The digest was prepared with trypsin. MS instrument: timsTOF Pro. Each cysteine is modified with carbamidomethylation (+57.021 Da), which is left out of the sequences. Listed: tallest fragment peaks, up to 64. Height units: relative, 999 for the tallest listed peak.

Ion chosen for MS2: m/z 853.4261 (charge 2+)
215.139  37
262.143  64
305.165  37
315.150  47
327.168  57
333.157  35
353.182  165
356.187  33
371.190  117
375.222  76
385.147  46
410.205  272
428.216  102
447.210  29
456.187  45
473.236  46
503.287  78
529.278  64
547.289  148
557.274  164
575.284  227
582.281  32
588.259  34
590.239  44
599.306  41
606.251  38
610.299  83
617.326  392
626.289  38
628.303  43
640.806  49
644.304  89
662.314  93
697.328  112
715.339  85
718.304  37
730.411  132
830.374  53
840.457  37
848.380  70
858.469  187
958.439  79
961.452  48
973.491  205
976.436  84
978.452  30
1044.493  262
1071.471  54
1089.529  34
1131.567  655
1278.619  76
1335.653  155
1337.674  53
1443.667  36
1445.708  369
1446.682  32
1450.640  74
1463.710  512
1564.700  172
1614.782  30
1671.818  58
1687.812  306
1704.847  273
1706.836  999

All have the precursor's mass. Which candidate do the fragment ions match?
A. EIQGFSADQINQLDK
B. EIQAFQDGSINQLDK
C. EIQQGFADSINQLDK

Result: A, EIQGFSADQINQLDK. Matched b and y ions per candidate: 18 for A, 10 for B and 10 for C.

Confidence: 99%
Matched peaks:
| m/z | ion |
|---|---|
| 1131.567 | y10 |
| 1463.710 | y13 |
| 617.326 | y5 |
| 1445.708 | y13-H2O |
| 410.205 | b4-H2O |
| 575.284 | b5 |
| 973.491 | y8 |
| 858.469 | y7 |
| 353.182 | b3-H2O |
| 557.274 | b5-H2O |
| 1335.653 | y12 |
| 547.289 | a5 |
| 730.411 | y6 |
| 371.190 | b3 |
| 428.216 | b4 |
| 662.314 | b6 |
| 644.304 | b6-H2O |
| 715.339 | b7-H2O |
| 976.436 | b9 |
| 958.439 | b9-H2O |
| 503.287 | y4 |
| 1278.619 | y11 |
| 375.222 | y3 |
| 848.380 | b8 |
| 262.143 | y2 |
| 830.374 | b8-H2O |
| 599.306 | y5-H2O |
| 840.457 | y7-H2O |
| 215.139 | a2 |
| 333.157 | internal QGF |
| 1089.529 | b10 |
| 1446.682 | y13-NH3 |